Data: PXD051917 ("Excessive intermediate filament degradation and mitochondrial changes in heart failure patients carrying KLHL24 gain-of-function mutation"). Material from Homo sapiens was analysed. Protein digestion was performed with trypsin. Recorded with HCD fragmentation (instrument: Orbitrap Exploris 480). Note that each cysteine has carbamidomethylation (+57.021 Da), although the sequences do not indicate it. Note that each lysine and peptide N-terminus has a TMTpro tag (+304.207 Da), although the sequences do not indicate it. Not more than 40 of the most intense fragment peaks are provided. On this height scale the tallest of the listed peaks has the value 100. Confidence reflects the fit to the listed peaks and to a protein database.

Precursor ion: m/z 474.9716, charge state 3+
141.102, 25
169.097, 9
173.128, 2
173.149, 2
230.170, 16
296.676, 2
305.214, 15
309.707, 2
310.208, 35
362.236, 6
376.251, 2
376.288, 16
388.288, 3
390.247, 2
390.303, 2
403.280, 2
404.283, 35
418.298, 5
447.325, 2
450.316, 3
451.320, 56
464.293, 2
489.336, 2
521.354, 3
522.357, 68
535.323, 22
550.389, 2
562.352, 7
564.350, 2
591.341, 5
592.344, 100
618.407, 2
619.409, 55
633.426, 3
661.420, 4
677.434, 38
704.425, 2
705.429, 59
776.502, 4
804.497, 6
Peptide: VMGLVPAK, probability 0.99
Modified residues: only the fixed ones; Bonds covered: 7 of 7; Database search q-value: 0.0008; Protein match: Fatty acid synthase (FASN, P49327); Protein positions: 1613-1620; Order taken from the database: none
Labelled peaks: 141.102 -> int(PA-CO); 169.097 -> int(PA); 305.214 -> cleaved tag; 310.208 -> y3^2; 376.288 -> a1; 404.283 -> b1; 451.320 -> y1; 522.357 -> y2; 535.323 -> b2; 564.350 -> a3; 592.344 -> b3; 619.409 -> y3; 677.434 -> a4; 705.429 -> b4; 776.502 -> a5; 804.497 -> b5